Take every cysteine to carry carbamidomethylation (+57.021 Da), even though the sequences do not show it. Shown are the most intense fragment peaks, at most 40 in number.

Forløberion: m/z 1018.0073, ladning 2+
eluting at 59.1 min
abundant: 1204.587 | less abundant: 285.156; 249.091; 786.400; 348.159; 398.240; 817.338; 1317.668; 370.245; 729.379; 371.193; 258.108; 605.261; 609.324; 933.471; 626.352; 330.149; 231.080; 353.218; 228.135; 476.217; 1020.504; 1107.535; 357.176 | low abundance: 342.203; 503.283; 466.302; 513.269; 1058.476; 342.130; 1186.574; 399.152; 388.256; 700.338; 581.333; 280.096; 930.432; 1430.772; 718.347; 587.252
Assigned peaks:
388.26 y3 +LQK
503.28 y4 +D
729.38 y6 +PE
786.40 y7 +G
933.47 y8 +F
1020.50 y9 +S
1107.54 y10 +S
1204.59 y11 +P
1317.67 y12 +L
249.09 b2 +M(ox)T
348.16 b3 +V
476.22 b4 +Q
605.26 b5 +E
718.35 b6 +L
370.25 y3-H2O
1186.57 y11-H2O
231.08 b2-H2O
330.15 b3-H2O
587.25 b5-H2O
700.34 b6-H2O
228.14 internal VQ
258.11 internal QE
342.13 internal PED
357.18 internal VQE
371.19 internal QEL
399.15 internal GPED
Shortlist: {"M(ox)TVQELLPSSFGPEDLQK": "secure, 99%"}
Modified residues: oxidation on M1
Monoisotopic mass: 2033.9980 Da
Mass error: +1.0 ppm
Explained intensity: 71%
Neutral mass: 2034.000 Da
Stretches of unproven order: M1-T2, P13-E14, L16-K18

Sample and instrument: Sampled organism(s): Homo sapiens. Recorded for this sample: clinical group: histologically normal; time: adult; material: monocytes; extract: basic reversed-phase peptide fractionation; method: basic reversed-phase fractionation, LTQ Orbitrap Elite; fraction: 21. MS/MS fragmentation: HCD.